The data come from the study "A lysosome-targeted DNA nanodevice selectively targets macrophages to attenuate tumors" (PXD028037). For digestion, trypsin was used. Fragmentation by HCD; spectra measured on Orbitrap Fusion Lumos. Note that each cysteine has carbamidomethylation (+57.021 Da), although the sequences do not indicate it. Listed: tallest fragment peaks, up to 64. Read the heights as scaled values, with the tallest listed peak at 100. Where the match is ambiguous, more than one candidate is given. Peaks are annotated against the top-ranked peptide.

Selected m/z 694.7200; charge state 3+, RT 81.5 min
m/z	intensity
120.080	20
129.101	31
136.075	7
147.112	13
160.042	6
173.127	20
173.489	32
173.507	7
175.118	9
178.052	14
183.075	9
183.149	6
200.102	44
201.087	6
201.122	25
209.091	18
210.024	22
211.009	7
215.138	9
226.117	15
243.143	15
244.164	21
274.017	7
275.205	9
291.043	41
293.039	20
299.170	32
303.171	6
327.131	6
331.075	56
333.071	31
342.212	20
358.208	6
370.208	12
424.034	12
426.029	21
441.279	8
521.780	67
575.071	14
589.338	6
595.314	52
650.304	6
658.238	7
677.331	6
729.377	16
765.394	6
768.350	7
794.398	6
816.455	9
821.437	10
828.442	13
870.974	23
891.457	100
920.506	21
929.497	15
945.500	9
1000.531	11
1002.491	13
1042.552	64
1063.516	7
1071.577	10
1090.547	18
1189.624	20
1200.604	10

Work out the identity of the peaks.
y1 = 147.11; y2 = 244.16; y3 = 358.21; y6 = 729.38; y7 = 828.44; y8 = 929.50; y9 = 1000.53; y10 = 1071.58; y11 = 1200.60; y15²⁺ = 821.44; y16²⁺ = 870.97; y17²⁺ = 920.51; b2 = 243.14; b3 = 342.21; b4 = 441.28; y1-H2O = 129.10; b2-NH3 = 226.12

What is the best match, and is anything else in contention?
1. NKVVIAEKEAATVEELNPK (secure, 99%)
Likely co-fragmented peptide: AQVAQPGGDTIFGK, charge 2, m/z 694.86; its peaks: b2 = 200.10; b3 = 299.17; b4 = 370.21; y8 = 794.40; y9 = 891.46; y11 = 1090.55; y12 = 1189.62